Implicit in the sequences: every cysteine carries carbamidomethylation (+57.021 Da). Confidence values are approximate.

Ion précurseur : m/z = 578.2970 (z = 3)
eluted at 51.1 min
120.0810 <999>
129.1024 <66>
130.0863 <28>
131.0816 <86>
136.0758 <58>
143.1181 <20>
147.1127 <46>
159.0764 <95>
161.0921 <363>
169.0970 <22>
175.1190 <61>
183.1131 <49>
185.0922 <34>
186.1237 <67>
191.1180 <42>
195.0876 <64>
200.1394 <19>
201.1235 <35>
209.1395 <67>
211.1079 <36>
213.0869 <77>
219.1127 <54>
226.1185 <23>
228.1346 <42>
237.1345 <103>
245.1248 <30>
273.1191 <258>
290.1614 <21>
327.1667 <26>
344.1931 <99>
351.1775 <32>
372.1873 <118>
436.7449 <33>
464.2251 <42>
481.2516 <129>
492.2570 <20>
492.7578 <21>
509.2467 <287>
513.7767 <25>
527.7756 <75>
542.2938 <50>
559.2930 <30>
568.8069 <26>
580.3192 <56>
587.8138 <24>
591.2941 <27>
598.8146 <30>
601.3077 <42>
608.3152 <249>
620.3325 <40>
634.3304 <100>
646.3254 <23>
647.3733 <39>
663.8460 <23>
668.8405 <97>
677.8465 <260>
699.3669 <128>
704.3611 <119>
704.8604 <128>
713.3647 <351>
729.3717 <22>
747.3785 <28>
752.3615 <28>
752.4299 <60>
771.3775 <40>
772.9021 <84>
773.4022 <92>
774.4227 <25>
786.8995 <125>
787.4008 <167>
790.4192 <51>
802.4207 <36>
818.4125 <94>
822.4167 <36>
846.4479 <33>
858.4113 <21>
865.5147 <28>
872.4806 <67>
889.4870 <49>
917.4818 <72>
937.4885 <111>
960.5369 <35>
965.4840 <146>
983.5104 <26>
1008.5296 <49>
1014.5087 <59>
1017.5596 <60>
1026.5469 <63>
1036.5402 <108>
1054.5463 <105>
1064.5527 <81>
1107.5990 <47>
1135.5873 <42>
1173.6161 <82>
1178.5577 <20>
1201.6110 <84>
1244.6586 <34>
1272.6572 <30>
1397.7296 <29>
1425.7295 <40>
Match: SANVHVYSRPGVSAFAA
Assignment confidence: 0.99
Next best: n/a
Molecular formula: C77H117N23O23
Error: -0.1 ppm
Matched intensity: 59%
Observed mass: 1731.869 Da
Fragment ions:
Imm-F: 120.0810
y2: 161.0921
b14^2+: 713.3647
b5: 509.2467
b13^2+: 677.8465
b3: 273.1191
b6: 608.3152
b15^2+ 13C: 787.4008
a5: 481.2516
b14-H2O^2+ 13C: 704.8604
b15^2+: 786.8995
b14-H2O^2+: 704.3611
b4: 372.1873
internal VH: 237.1345
b12^2+: 634.3304
a4: 344.1931
b13-H2O^2+: 668.8405
b2: 159.0764
a2: 131.0816
internal VH-CO: 209.1395
b9: 1014.5087
Imm-Y: 136.0758
a6: 580.3192
internal AF: 219.1127
internal AF-CO: 191.1180
b7: 771.3775
b14: 1425.7295
b16^2+: 822.4167
internal NVH: 351.1775
a3: 245.1248
a14: 1397.7296
b6-NH3: 591.2941
b8: 858.4113

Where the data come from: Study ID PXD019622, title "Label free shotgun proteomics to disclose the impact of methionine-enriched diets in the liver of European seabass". In terms of species, the sample is from Dicentrarchus labrax. Sample conditions: material: liver; time: 85 days of feeding. The peptides come from proteins digested with trypsin. Spectrometer: Q Exactive.